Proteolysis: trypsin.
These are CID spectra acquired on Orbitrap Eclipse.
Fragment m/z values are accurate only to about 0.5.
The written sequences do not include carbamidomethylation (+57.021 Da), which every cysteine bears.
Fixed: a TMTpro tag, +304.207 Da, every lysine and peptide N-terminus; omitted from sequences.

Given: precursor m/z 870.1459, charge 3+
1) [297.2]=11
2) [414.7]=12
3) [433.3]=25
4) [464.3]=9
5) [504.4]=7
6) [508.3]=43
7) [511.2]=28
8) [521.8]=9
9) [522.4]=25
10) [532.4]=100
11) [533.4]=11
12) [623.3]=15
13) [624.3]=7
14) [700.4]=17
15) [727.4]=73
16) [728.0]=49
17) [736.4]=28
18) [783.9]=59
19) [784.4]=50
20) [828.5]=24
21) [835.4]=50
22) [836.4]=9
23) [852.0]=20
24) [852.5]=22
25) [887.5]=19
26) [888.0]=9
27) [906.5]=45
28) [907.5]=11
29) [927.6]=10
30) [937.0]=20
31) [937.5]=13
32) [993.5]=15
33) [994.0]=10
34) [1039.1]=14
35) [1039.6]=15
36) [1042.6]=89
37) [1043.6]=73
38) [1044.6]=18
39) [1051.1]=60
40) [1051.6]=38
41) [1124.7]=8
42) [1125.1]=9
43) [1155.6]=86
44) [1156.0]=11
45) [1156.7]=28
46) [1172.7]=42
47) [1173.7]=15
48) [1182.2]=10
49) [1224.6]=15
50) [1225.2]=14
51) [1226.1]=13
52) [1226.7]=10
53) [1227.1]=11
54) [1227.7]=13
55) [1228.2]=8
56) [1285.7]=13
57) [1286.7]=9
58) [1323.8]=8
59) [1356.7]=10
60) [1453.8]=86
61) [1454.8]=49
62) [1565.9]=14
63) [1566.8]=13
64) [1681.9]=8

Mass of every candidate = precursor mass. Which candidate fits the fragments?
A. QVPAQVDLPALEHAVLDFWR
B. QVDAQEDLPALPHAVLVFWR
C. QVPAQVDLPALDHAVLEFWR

Candidate A, QVPAQVDLPALEHAVLDFWR. A count of matched b and y ions gives 29 for A, 6 for B and 20 for C.

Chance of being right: 0.99
Explained peaks:
508.3 y3
623.3 y4
736.4 y5
835.4 y6
906.5 y7
1043.6 y8
1172.7 y9
1285.7 y10
1356.7 y11
1453.8 y12
727.4 y12^2
783.9 y13^2
1681.9 y14
1039.1 y18^2
433.3 b1
532.4 b2
700.4 b4
828.5 b5
414.7 b5^2
927.6 b6
464.3 b6^2
1042.6 b7
1155.6 b8
1323.8 b10
1565.9 b12
852.0 b13^2
887.5 b14^2
937.0 b15^2
993.5 b16^2
1051.1 b17^2
1125.1 b18^2
504.4 a2
533.4 b2+i
624.3 y4+i
836.4 y6+i
907.5 y7+i
1044.6 y8+i
1173.7 y9+i
1286.7 y10+i
1454.8 y12+i